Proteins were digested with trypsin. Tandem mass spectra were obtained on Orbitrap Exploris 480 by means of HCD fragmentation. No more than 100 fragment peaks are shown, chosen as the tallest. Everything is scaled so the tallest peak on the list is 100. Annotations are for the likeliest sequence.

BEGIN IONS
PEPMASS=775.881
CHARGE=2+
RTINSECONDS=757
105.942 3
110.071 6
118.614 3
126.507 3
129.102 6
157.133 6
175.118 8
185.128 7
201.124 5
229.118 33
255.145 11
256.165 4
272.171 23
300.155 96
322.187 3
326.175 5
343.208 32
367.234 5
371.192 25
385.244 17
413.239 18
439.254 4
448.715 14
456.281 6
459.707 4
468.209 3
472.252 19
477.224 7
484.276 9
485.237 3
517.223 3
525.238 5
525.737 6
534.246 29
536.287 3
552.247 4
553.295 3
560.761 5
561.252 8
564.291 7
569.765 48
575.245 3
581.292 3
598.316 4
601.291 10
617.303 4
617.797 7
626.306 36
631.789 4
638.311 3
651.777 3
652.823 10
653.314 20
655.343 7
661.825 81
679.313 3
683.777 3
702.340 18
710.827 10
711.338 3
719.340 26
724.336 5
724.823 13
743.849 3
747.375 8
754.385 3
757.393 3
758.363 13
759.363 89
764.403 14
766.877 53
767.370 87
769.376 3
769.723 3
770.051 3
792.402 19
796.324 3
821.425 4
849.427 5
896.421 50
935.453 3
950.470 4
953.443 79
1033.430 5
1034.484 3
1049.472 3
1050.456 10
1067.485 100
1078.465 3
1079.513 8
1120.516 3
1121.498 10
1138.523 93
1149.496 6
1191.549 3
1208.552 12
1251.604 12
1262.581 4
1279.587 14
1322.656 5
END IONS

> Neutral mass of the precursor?
Evaluating 2 × (m/z − 1.00728) gives 1549.747 Da.

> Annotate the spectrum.
110.071 (imm(H)); 157.133 (int. AL-CO); 175.118 (y1); 185.128 (int. AL); 201.124 (a2); 229.118 (b2); 255.145 (y2-NH3); 256.165 (int. ALA); 272.171 (y2); 300.155 (b3); 343.208 (y3); 371.192 (int. DALA); 385.244 (a4); 413.239 (b4); 448.715 (y8^2); 456.281 (a5); 472.252 (y4); 477.224 (y9^2); 484.276 (b5); 525.238 (y10-H2O^2); 525.737 (y10-NH3^2); 534.246 (y10^2); 560.761 (y11-H2O^2); 561.252 (y11-NH3^2); 569.765 (y11^2); 581.292 (b6-NH3); 598.316 (b6); 601.291 (y5); 617.303 (y12-H2O^2); 617.797 (y12-NH3^2); 626.306 (y12^2); 631.789 (b13-NH3^2); 638.311 (b7-NH3); 652.823 (y13-H2O^2); 653.314 (y13-NH3^2); 655.343 (b7); 661.825 (y13^2); 702.340 (y6); 710.827 (y14-NH3^2); 719.340 (y14^2); 759.363 (y7); 764.403 (a8); 766.877 (p-H2O^2); 767.370 (p-NH3^2); 792.402 (b8); 821.425 (a9); 849.427 (b9); 896.421 (y8); 950.470 (b10); 953.443 (y9); 1049.472 (y10-H2O); 1050.456 (y10-NH3); 1067.485 (y10); 1079.513 (b11); 1120.516 (y11-H2O); 1121.498 (y11-NH3); 1138.523 (y11); 1208.552 (b12); 1251.604 (y12); 1279.587 (b13)

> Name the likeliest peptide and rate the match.
LDALANGHGTEEAPR [0.99]

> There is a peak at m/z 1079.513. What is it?
m/z 1079.513 = b11; the first 11 residues (LDALANGHGTE), charge 1+.

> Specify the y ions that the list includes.
y1, y2, y3, y4, y5, y6, y7, y8, y9, y10, y11, y12, y13 and y14.